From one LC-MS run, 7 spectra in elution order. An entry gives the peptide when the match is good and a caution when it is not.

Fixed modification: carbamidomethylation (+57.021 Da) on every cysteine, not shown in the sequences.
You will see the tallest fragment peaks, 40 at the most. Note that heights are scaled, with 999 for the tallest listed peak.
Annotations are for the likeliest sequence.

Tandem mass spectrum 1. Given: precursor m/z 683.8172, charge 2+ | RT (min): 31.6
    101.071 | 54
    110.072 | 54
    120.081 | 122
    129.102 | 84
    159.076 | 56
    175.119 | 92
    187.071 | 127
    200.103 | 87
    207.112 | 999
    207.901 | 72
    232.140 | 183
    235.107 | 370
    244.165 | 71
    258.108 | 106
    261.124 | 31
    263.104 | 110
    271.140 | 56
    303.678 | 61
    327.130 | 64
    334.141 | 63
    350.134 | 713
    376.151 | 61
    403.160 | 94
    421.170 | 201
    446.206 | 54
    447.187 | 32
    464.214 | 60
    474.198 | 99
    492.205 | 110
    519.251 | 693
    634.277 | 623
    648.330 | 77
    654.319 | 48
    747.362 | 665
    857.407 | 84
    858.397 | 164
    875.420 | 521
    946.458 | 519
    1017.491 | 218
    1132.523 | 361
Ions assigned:
ion	m/z
y1	175.119
y5	519.251
y6	634.277
y7	747.362
y8	875.420
y9	946.458
y10	1017.491
y11	1132.523
b2	235.107
b3	350.134
b4	421.170
b5	492.205
y8-H2O	857.407
y8-NH3	858.397
b4-H2O	403.160
b5-H2O	474.198
a2	207.112
a5	464.214
internal-DA-CO	159.076
internal-DA	187.071
internal-AQ	200.103
internal-DAA	258.108
internal-FD	263.104
internal-AAQ	271.140
internal-FDA	334.141
imm(Q)	101.071
imm(F)	120.081
Likeliest peptide: SFDAAQIDGSEAR
Conf.: 99%

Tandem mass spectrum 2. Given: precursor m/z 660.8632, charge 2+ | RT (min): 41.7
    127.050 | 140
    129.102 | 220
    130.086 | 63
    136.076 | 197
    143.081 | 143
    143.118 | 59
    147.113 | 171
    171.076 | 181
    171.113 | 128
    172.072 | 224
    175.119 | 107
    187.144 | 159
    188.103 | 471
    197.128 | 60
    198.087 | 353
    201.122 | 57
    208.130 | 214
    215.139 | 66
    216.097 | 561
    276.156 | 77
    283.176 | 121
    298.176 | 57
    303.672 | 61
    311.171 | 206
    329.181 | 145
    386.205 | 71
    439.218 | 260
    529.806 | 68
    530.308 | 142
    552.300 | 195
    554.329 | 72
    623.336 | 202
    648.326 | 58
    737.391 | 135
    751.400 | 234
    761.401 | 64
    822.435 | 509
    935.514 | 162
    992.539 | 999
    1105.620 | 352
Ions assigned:
ion	m/z
y1	147.113
y2	276.156
y3	439.218
y4	552.300
y5	623.336
y6	751.400
y7	822.435
y8	935.514
y9	992.539
y10	1105.620
b2	216.097
b3	329.181
b4	386.205
y1-H2O	129.102
y1-NH3	130.086
b2-H2O	198.087
b3-H2O	311.171
a2	188.103
internal-LG-CO	143.118
internal-LG	171.113
internal-TL-CO	187.144
internal-TL-H2O	197.128
internal-TL	215.139
imm(Y)	136.076
Likeliest peptide: NTLGLAQALYEK
Conf.: 99%

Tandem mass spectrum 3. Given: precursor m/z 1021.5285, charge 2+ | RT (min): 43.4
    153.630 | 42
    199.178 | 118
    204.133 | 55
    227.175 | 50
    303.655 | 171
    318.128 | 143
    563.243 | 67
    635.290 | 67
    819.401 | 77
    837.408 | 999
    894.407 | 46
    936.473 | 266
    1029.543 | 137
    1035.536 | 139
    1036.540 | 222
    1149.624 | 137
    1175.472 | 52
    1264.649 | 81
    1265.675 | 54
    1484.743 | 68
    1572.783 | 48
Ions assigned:
ion	m/z
y2	204.133
y8	837.408
y9	936.473
y10	1035.536
b2	227.175
b9	894.407
y8-H2O	819.401
a2	199.178
internal-PTSNY	563.243
Likeliest peptide: LLTGSSGYDIVVPTSNYAGK
Conf.: 90%

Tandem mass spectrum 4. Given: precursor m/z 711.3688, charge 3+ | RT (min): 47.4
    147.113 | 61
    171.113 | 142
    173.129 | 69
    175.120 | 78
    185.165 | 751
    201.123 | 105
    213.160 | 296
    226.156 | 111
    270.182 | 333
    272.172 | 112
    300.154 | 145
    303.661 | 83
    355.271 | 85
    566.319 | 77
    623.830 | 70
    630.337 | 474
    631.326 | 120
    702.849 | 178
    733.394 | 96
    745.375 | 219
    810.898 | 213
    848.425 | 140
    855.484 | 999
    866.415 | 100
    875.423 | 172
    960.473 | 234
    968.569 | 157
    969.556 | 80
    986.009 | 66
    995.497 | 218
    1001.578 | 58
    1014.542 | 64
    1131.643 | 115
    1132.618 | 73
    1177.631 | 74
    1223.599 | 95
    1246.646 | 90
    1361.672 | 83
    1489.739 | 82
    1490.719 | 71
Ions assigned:
ion	m/z
y1	175.120
y2	272.172
y5	630.337
y7	855.484
y8	968.569
y9	1131.643
y9(2+)	566.319
y10	1246.646
y10(2+)	623.830
y11	1361.672
y13	1489.739
y13(2+)	745.375
y14(2+)	810.898
y15(2+)	875.423
y17(2+)	960.473
b2	213.160
b3	270.182
y15-H2O(2+)	866.415
a2	185.165
internal-GL	171.113
internal-PK	226.156
internal-GLE	300.154
Likeliest peptide: IVGLEMGADDYLPKPFNPR
Conf.: 99%

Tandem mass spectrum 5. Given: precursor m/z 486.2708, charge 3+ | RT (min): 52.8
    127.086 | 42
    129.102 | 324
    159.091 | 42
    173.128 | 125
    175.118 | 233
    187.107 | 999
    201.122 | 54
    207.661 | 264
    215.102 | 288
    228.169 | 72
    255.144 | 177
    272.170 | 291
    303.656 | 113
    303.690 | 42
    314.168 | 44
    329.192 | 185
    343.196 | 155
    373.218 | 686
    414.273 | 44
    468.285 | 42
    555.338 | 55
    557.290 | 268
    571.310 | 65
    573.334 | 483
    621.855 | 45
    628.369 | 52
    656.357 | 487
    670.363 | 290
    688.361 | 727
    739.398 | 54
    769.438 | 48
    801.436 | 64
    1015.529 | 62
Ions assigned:
ion	m/z
y1	175.118
y2	272.170
y3	373.218
y5	573.334
y6	688.361
y7	801.436
y9	1015.529
y11(2+)	621.855
b2	215.102
b3	314.168
b5	557.290
b6	656.357
b7	769.438
y2-NH3	255.144
y4-H2O	468.285
y6-H2O	670.363
a2	187.107
internal-SL-CO	173.128
internal-SL	201.122
internal-VK	228.169
internal-VKD	343.196
Likeliest peptide: DVVKDVLDSLTPR
Conf.: 99%

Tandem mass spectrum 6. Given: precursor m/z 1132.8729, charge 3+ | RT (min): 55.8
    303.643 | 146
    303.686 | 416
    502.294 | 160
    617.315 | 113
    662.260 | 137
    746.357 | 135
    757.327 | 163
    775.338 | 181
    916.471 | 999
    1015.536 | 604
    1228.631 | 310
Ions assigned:
ion	m/z
y4	502.294
y5	617.315
y6	746.357
y8	916.471
y9	1015.536
y11	1228.631
b7	662.260
b8	775.338
b8-H2O	757.327
Likeliest peptide: SSATAEDLPDASFAGQQESYLNVVGIEDVLDR
Conf.: 90%

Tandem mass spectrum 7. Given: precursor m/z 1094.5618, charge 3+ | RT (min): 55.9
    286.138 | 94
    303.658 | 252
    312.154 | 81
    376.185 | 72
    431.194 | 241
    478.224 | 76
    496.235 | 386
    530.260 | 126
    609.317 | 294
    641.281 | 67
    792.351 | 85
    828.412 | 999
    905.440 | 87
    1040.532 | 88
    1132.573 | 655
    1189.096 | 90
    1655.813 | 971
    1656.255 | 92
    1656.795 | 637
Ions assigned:
ion	m/z
y15	1655.813
y15(2+)	828.412
y19(2+)	1040.532
y21(2+)	1132.573
y22(2+)	1189.096
b4	431.194
b5	530.260
b8	905.440
internal-DAV	286.138
internal-PVD	312.154
internal-IDF	376.185
internal-PSPVD	496.235
internal-PSPVDI	609.317
Likeliest peptide: MLDAVIDFLPSPVDIPPVTGELENGEKTER
Conf.: 60%
Next best: something unlisted, probability 40%

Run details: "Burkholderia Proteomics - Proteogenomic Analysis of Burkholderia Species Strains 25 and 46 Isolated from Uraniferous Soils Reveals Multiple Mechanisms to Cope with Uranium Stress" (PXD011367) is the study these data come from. In terms of species, the sample is from Burkholderia sp. H5.7(2011). Recorded for this sample: strain: SRS-46; genome: SAMN08567954; material: cells; treatment: uranyl nitrate; dose: 1000 µM uranium; time: 1 day; medium: 4 M medium with 0.04% yeast extract. Proteins were proteolysed with trypsin. Analysis was carried out on Q Exactive.